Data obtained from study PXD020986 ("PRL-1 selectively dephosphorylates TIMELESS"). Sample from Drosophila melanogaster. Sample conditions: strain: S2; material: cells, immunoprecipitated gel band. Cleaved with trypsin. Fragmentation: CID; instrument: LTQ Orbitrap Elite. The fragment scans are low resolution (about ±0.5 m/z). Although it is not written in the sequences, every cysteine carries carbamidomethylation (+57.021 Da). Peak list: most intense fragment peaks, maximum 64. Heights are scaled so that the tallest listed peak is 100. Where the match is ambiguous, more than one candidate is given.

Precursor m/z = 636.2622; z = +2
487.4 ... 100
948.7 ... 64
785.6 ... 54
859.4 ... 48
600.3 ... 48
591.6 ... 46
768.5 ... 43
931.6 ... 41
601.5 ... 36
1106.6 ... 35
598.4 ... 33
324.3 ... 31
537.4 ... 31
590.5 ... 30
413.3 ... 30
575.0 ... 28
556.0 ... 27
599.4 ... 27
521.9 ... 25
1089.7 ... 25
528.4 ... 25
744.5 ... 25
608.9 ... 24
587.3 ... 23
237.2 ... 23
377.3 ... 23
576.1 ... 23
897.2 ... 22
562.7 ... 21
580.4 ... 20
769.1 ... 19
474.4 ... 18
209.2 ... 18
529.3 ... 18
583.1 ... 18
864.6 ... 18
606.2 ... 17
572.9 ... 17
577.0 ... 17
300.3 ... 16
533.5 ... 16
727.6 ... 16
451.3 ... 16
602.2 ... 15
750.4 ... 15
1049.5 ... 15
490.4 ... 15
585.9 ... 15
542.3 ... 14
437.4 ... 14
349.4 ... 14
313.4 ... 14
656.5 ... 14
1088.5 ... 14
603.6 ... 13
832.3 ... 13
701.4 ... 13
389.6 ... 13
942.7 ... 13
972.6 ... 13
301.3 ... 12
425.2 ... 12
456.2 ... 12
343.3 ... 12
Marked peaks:
y_4 487.4
b_8 948.7
b_7 785.6
y_7 859.4
b_10 1106.6
y_3 324.3
b_4 413.3
b_10-NH3 1089.7
b_5 528.4
y_6 744.5
y_2 237.2
b_3 300.3
b_6 656.5
b_10-H2O 1088.5
y_8 972.6
Sequence: ANNLDQEYSAM[+15.9949], probability 99%
Mods: oxidation on M11; Calculated mass: 1270.5136 Da; Mass error: -2.9 ppm; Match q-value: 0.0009; Protein match: Protein timeless (tim, P49021); Position in protein: 1343-1353; Precursor neutral mass: 1270.510 Da; Residues the ladder does not order: A1-N3